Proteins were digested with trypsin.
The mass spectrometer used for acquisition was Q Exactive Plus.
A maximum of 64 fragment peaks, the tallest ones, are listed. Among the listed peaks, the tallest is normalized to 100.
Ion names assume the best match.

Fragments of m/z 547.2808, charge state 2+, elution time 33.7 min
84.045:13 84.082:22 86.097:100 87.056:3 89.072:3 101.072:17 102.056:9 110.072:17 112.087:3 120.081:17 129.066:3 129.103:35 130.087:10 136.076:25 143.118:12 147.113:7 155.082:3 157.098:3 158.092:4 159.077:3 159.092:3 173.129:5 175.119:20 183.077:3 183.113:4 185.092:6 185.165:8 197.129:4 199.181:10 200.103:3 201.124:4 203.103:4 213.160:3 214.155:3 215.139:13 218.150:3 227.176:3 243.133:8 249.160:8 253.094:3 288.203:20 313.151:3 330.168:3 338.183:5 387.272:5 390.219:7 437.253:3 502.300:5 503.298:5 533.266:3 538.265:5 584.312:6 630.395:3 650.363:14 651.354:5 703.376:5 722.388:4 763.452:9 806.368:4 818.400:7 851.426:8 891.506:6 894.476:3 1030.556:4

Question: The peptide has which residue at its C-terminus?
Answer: Arginine (R).

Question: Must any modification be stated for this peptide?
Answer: None.

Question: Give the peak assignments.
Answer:
- 175.119: y1
- 338.183: y2
- 538.265: y4
- 651.354: y5
- 722.388: y6
- 851.426: y7
- 243.133: b2
- 158.092: y1-NH3
- 215.139: a2
- 84.045: Imm-E-H2O
- 86.097: Imm-L/I
- 102.056: Imm-E
- 112.087: Imm-R-NH3
- 136.076: Imm-Y

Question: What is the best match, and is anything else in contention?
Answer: LEEALAEYR
Probability correct: 99%
Also possible: none in contention
Probable co-eluting peptide: TTQIFINTR (2+), giving b2 203.103, y4 503.298, y5 650.363, y6 763.452, y7 891.506